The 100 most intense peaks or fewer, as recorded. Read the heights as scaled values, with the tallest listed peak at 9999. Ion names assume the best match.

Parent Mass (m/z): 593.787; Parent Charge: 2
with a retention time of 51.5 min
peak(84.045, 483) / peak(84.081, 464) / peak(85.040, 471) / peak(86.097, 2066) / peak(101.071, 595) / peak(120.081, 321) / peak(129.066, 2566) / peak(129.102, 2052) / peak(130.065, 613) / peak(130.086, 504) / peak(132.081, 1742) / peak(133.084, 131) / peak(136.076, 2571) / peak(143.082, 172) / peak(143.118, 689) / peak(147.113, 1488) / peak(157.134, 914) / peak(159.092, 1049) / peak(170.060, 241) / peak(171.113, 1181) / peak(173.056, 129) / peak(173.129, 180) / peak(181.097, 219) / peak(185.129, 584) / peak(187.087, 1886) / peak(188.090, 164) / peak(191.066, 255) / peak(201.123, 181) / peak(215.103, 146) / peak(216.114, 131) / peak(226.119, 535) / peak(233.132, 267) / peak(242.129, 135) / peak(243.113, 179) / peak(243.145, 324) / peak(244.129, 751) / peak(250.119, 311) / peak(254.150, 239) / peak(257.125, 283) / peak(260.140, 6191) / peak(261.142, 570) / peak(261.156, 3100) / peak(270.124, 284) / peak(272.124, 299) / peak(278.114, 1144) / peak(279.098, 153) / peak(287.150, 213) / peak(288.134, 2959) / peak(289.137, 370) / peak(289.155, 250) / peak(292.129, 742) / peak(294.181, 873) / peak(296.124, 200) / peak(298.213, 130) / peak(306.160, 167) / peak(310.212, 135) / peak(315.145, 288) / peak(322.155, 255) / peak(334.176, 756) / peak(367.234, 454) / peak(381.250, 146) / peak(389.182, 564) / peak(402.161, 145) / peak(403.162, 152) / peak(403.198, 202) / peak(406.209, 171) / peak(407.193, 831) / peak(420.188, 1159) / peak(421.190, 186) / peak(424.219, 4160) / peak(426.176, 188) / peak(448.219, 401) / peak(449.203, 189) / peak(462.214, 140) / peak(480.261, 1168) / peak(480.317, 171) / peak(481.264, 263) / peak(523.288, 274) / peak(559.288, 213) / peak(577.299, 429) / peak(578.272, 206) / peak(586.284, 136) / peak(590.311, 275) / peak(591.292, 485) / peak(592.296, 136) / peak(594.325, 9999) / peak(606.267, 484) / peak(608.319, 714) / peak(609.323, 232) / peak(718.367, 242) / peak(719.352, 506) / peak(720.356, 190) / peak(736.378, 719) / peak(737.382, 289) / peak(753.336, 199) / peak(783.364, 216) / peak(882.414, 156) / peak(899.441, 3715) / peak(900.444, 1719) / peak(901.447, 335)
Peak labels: 84.045 -> imm Q-NH3; 84.081 -> imm K-NH3; 101.071 -> imm Q; 120.081 -> imm F; 129.102 -> y1-H2O; 130.086 -> y1-NH3; 136.076 -> imm Y; 147.113 -> y1; 159.092 -> imm W; 260.140 -> a2; 261.142 -> a2 isotope; 270.124 -> b2-H2O; 288.134 -> b2; 289.137 -> b2 isotope; 294.181 -> y2; 420.188 -> int(YQQ); 421.190 -> int(YQQ) isotope; 462.214 -> int(QWF); 480.261 -> y3; 481.264 -> y3 isotope; 590.311 -> y4-H2O; 591.292 -> y4-NH3; 592.296 -> y4-NH3 isotope; 606.267 -> int(WYQQ); 608.319 -> y4; 609.323 -> y4 isotope; 719.352 -> y5-NH3; 720.356 -> y5-NH3 isotope; 736.378 -> y5; 737.382 -> y5 isotope; 882.414 -> y6-NH3; 899.441 -> y6; 900.444 -> y6 isotope; 901.447 -> y6 2nd isotope
Best match: TWYQQWFK
Confidence: very high, 99%
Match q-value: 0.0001
Neutral mass: 1185.559 Da

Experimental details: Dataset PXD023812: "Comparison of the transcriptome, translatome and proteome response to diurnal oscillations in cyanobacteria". The sample comes from Synechocystis sp. PCC 6803 substr. GT-I. The sample: strain: PCC 6803 substrain GT-I; material: cells; medium: BG-11; setting: turbidostat photobioreactor, artificial day-night light regime, 7% CO2. The proteins were cleaved with trypsin. Fragmentation by HCD; spectra measured on Q Exactive HF.